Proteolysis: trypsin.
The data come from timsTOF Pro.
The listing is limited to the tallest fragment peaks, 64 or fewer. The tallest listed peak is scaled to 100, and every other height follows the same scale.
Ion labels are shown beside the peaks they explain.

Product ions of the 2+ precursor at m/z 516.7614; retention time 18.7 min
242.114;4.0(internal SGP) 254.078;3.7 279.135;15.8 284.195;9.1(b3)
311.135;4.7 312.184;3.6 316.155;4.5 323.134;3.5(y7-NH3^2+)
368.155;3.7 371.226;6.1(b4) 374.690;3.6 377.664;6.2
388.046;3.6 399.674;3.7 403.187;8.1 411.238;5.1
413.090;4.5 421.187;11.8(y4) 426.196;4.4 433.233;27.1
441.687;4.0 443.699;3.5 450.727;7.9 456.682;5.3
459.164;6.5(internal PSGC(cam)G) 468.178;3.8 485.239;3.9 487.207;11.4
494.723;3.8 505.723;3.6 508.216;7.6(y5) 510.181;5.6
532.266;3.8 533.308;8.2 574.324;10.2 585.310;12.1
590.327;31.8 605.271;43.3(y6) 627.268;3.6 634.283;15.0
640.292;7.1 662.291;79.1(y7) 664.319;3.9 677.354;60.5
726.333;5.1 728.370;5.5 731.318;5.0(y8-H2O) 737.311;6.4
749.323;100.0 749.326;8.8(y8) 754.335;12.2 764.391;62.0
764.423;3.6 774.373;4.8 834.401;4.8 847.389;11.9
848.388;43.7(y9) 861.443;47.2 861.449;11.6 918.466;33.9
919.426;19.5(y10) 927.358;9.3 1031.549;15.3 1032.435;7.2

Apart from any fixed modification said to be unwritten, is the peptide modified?
Yes, the peptide is modified: carbamidomethylation on C9.

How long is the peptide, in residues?
Residue count: 11.

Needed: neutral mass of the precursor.
1031.508 Da, found by subtracting 1.00728 from the m/z and multiplying the difference by 2.

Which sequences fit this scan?
LAVSGPSGC(cam)GK
Certainty: near certain, 99%
Likely co-fragmented peptide: IGPSSGVSATR (2+, m/z 516.28): 590.327 -> y6 | 677.354 -> y7 | 764.391 -> y8 | 861.443 -> y9